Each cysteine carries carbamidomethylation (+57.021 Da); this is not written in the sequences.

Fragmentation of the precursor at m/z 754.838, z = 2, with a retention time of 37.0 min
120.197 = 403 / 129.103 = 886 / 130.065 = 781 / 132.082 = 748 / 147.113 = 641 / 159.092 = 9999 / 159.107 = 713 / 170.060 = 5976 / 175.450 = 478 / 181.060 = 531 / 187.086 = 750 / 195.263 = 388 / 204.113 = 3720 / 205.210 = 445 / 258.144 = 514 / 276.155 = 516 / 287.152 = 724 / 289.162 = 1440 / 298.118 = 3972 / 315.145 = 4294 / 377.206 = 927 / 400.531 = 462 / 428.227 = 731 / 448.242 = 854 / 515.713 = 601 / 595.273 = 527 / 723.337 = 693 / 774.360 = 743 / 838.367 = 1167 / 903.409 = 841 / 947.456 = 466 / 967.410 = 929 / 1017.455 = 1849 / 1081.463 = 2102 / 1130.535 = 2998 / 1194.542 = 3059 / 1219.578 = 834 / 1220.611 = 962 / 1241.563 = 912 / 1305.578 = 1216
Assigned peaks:
129.103: y1-H2O
147.113: y1
159.092: immonium W
258.144: y2-H2O
276.155: y2
287.152: a2
298.118: b2-NH3
315.145: b2
377.206: y3
428.227: b3
448.242: y4
595.273: y5
723.337: y6
838.367: y7
903.409: y8-CH4SO
967.410: y8
1017.455: y9-CH4SO
1081.463: y9
1130.535: y10-CH4SO
1194.542: y10
1305.578: y11-NH3
ID: WQLNEDQM[Oxidation]ATEK, confident
Modified residues: oxidation on M8
Elemental formula: C63H97N17O24S
Monoisotopic mass: 1507.6613 Da
Share of listed intensity explained: 65%
Cleavages seen: 10 of 11
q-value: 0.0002

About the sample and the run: Protease used: trypsin. Acquisition was done on Q Exactive HF.